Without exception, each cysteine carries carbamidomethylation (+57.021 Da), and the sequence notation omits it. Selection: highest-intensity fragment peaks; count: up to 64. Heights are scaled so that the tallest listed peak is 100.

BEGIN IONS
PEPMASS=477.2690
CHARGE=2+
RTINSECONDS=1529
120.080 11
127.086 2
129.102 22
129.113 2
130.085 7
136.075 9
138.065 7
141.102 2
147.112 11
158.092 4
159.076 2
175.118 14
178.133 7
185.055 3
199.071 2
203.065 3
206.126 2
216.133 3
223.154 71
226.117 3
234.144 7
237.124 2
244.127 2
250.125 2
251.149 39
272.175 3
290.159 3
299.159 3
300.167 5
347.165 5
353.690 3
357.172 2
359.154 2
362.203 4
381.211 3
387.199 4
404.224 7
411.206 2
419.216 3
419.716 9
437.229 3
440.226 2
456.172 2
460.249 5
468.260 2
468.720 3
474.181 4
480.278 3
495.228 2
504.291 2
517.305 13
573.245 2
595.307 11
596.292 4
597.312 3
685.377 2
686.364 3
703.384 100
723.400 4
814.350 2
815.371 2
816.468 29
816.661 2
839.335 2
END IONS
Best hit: HIWLSAAR (secure)
Chemical formula: C44H68N14O10; Precursor mass error: -0.9 ppm; Matched intensity: 60%; Protein match: Pre-mRNA-processing factor 6 (prp-6, Q9GRZ2); Protein's organism: Caenorhabditis elegans; Precursor neutral mass: 952.523 Da
Identified fragments: 129.113 (imm. R); 158.092 (y_1-NH3); 159.076 (internal SA); 175.118 (y_1); 223.154 (a_2); 251.149 (b_2); 300.167 (y_3-NH3); 387.199 (y_4-NH3); 404.224 (y_4); 419.216 (b_3-H2O); 437.229 (b_3); 468.260 (prec-H2O++); 517.305 (y_5); 685.377 (y_6-H2O); 686.364 (y_6-NH3); 703.384 (y_6); 816.468 (y_7)

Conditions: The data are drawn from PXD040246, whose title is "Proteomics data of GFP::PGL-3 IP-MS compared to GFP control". The origin of the sample is Caenorhabditis elegans. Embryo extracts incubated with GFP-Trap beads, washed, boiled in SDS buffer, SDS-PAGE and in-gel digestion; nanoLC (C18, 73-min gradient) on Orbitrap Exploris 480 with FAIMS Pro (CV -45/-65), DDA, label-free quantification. Proteolysis was carried out with trypsin. The peptide ions were fragmented by HCD; the mass spectrometer was Orbitrap Exploris 480.